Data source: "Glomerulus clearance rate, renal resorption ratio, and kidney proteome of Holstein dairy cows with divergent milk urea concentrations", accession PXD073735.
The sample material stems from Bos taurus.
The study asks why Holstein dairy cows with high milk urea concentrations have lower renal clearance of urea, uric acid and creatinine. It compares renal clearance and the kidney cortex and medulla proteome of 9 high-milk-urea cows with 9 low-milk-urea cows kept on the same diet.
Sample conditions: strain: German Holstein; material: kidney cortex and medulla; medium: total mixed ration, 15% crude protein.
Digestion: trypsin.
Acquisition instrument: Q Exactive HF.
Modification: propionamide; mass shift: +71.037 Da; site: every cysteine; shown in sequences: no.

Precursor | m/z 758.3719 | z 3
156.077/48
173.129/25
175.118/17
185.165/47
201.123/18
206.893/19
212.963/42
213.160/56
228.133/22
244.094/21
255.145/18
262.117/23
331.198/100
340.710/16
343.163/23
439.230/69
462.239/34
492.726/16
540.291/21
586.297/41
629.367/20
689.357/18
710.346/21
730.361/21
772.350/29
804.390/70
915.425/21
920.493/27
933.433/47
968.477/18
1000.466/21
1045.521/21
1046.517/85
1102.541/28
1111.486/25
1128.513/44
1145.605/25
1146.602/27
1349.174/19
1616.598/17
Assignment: VLENNSDLDQVLQ[+0.9840]DVQMPSK
Match probability: 0.99
Next best: -
Mods: deamidation on Q13; Elemental formula: C95H157N25O37S; Precursor error: +2.0 ppm; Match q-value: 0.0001; Order not shown by the fragments: V1-L2, E3-D7, L8-D9, V15-Q16, P18-K20
Interpreted peaks: 185.165 -> a2, 213.160 -> b2, 228.133 -> internal-QV, 244.094 -> internal-EN, 331.198 -> y3, 343.163 -> internal-DQV, 462.239 -> y4, 689.357 -> y6, 772.350 -> b7, 804.390 -> y7, 915.425 -> y8-H2O, 933.433 -> y8, 1000.466 -> b9, 1046.517 -> y9, 1111.486 -> b10-NH3, 1128.513 -> b10, 1145.605 -> y10, 1146.602 -> y10 13C